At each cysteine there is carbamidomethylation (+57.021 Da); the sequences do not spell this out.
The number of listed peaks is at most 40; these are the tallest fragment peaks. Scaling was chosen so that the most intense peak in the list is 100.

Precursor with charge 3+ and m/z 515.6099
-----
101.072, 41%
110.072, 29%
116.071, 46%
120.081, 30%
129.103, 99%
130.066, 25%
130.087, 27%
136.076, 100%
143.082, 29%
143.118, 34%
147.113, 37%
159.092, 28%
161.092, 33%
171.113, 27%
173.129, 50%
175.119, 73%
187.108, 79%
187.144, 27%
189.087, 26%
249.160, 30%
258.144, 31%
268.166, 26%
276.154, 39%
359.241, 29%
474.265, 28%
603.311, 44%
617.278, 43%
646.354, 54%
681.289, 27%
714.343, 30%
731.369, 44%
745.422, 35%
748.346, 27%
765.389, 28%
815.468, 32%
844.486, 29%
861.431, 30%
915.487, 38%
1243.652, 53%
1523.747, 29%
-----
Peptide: STLSQLGIKPEDEK
Assignment confidence: 0.90
Modifications: none | Chemical formula: C66H113N17O25 | Calculated mass: 1543.8094 Da | Mass error: -1.0 ppm | Explained intensity: 30% | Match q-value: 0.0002 | From protein: Uncharacterized protein (Tb09.244.2780, Q38CZ3) | Protein positions: 79-92 | Organism: Trypanosoma brucei | Observed mass: 1543.808 Da | Stretches of unproven order: S1-T2, S4-L6, G7-K9, P10-D12
Peak annotations: 101.072 immonium Q, 129.103 y1-18, 130.087 y1-17, 147.113 y1, 161.092 a2, 189.087 b2, 258.144 y2-18, 276.154 y2, 617.278 y5, 915.487 y8, 1243.652 y11

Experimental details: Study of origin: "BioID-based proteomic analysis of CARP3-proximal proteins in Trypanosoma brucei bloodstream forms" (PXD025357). This one is from Trypanosoma brucei. Sample details: material: cells; time: bloodstream form. Protease used: trypsin. Run on Q Exactive. The software merged each recognised isotope cluster into one peak at charge 1.